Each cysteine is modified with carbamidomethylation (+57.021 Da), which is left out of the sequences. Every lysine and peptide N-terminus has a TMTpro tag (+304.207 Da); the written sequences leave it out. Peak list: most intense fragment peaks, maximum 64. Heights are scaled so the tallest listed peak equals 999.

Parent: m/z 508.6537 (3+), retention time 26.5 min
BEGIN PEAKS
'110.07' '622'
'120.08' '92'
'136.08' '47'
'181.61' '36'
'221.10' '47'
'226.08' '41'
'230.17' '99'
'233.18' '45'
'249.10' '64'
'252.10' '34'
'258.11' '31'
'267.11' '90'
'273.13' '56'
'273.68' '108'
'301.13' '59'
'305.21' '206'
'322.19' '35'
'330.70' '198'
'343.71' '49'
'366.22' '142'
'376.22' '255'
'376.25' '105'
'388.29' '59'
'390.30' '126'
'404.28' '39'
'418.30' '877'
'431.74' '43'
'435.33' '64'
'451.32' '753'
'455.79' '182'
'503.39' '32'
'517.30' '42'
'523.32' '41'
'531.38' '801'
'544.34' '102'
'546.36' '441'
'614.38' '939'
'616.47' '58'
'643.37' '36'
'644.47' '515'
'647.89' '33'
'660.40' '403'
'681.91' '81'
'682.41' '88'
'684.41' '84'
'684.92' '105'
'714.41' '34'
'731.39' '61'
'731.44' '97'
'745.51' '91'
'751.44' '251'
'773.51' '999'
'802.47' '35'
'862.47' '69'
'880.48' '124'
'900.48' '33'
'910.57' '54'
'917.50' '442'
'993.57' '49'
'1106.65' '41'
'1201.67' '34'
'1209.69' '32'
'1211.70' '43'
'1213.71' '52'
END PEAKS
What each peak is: 110.07 (imm. H); 136.08 (imm. Y); 249.10 (int EH-H2O); 267.11 (int EH); 273.13 (int HY-CO); 301.13 (int HY); 305.21 (intact tag); 376.22 (y3 2+); 390.30 (a1); 418.30 (b1); 431.74 (y4-H2O 2+); 451.32 (y1); 455.79 (b5 2+); 503.39 (a2); 531.38 (b2); 614.38 (y2); 616.47 (a3); 644.47 (b3); 745.51 (a4); 751.44 (y3); 773.51 (b4); 862.47 (y4-H2O); 880.48 (y4); 910.57 (b5); 993.57 (y5); 1106.65 (y6)
Sequence: ILIEHYK
Probability correct: 0.99
PTMs: only the fixed ones
Elemental formula: C60[13C]14H120N12[15N]4O17
Precursor error: +1.6 ppm
Bond coverage: 6 of 6
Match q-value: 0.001
Organism: Mus musculus
Measured neutral mass: 1522.939 Da
Cleavage: one end was not made by the enzyme
Residues the ladder does not order: none

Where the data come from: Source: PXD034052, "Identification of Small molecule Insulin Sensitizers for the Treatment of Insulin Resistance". Derived from Mus musculus. Experimental condition: multiplex: pooled TMTpro-16plex channels of mixed experimental conditions. Proteolysis: trypsin. Instrument: Orbitrap Eclipse (fragmentation by HCD).